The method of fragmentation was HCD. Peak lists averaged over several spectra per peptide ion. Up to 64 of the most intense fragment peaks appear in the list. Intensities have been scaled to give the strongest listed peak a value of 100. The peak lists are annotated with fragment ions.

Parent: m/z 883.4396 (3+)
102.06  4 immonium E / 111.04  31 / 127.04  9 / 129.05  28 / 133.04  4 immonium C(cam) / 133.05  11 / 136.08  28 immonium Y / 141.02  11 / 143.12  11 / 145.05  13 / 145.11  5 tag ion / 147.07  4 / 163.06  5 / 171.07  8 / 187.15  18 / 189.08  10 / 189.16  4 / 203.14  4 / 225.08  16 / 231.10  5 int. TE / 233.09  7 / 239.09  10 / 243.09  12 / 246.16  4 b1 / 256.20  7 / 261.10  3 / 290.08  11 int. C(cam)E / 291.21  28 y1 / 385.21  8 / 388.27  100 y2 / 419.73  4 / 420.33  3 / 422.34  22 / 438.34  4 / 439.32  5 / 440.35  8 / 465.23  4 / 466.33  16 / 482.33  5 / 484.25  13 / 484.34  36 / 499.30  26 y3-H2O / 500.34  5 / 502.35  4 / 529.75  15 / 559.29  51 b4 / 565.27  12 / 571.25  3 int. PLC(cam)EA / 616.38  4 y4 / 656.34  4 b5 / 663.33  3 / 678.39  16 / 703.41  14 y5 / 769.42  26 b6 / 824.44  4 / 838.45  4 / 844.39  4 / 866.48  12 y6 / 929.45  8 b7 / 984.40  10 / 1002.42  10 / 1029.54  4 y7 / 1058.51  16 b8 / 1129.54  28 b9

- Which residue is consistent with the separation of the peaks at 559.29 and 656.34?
  The distance between the peaks is 97.05, which fits the residue mass of proline (P), 97.05.

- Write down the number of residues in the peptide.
  Peptide length = 20 residues.

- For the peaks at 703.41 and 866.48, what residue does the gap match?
  With a residue mass of 163.06, tyrosine (Y) matches the gap of 163.07.

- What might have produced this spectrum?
  (itraq4)-TPTDPLC(cam)EALTEFYYSVEPK(itraq4) (99%)

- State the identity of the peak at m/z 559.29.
  Peak at m/z 559.29, assigned b4: the first 4 residues (TPTD), charge 1+.

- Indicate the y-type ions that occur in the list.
  y1, y2, y4, y5, y6 and y7.

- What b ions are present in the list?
  b1, b4, b5, b6, b7, b8 and b9.